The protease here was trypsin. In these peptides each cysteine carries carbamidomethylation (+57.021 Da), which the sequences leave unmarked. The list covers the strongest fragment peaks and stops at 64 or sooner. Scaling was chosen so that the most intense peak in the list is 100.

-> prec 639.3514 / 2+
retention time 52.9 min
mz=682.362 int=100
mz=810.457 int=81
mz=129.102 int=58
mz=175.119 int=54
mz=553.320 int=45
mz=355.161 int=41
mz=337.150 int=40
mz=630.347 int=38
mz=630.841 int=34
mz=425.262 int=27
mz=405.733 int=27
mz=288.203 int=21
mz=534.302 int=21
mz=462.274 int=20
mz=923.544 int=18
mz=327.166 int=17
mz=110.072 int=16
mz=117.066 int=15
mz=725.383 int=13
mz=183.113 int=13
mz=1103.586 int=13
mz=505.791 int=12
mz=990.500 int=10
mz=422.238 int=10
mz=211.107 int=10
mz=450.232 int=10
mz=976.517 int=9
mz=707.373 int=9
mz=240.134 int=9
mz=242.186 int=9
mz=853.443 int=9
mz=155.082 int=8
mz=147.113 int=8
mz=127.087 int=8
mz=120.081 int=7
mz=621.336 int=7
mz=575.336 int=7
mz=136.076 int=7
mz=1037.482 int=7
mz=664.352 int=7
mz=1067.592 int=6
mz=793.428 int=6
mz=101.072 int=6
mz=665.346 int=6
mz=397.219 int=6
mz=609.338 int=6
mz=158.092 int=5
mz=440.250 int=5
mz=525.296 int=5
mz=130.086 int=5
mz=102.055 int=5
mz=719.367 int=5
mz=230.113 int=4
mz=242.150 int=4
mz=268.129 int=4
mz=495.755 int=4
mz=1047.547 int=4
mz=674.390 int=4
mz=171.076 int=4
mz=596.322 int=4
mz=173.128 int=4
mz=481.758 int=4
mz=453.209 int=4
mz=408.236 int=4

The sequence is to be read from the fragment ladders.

In neutral form, the 2+ precursor at m/z 639.3514 has a mass of 1276.688 Da.

y series (read from the C-terminus; start 19.018, water plus a proton):
y1 175.119: +156.101 = R
y2 288.203: +113.084 = L/I
y3 425.262: +137.059 = H
y4 553.320: +128.058 = Q
y5 682.362: +129.042 = E
y6 810.457: +128.095 = K
y7 923.544: +113.087 = L/I
y9 1067.592: +144.048 = tentatively G + S, order unknown
From the end of the y ladder to the whole peptide (MH+): 210.10 = a gap that this step does not resolve

b series, reading in from the N-terminus, initial value a proton (1.007):
b? 211.107: +210.100 = a gap that this step does not resolve
b? 268.129: +57.022 = G
b? 355.161: +87.032 = S
b? 725.383: +370.222 = a gap that this step does not resolve
b? 853.443: +128.060 = Q
b? 990.500: +137.057 = H
b? 1103.586: +113.086 = L/I
Delta (MH+ - H2O - last b): 156.10 = R

These singly charged ions give only part of the sequence: [210.100 Da]GSLKEQHLR. L stands for leucine or isoleucine, which have the same mass.

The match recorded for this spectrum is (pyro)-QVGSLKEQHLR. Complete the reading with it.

- (pyro)-QV: calculated 210.100, observed 210.100
The peptide's calculated mass is 1276.689 Da.

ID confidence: 0.99
Fragment matches: 101.072 immonium Q, 102.055 immonium E, 110.072 immonium H, 158.092 y1-NH3, 175.119 y1, 183.113 a2, 211.107 b2, 240.134 a3, 242.186 int LK, 268.129 b3, 288.203 y2, 327.166 a4, 337.150 b4-H2O, 355.161 b4, 397.219 y6-NH3++, 405.733 y6++, 408.236 y3-NH3, 425.262 y3, 450.232 b5-H2O, 462.274 y7++, 495.755 b9++, 505.791 y8++, 525.296 y9-H2O++, 534.302 y9++, 553.320 y4, 630.347 p-H2O++, 630.841 p-NH3++, 664.352 y5-H2O, 682.362 y5, 707.373 b7-H2O, 725.383 b7, 793.428 y6-NH3, 810.457 y6, 853.443 b8, 923.544 y7, 990.500 b9, 1067.592 y9, 1103.586 b10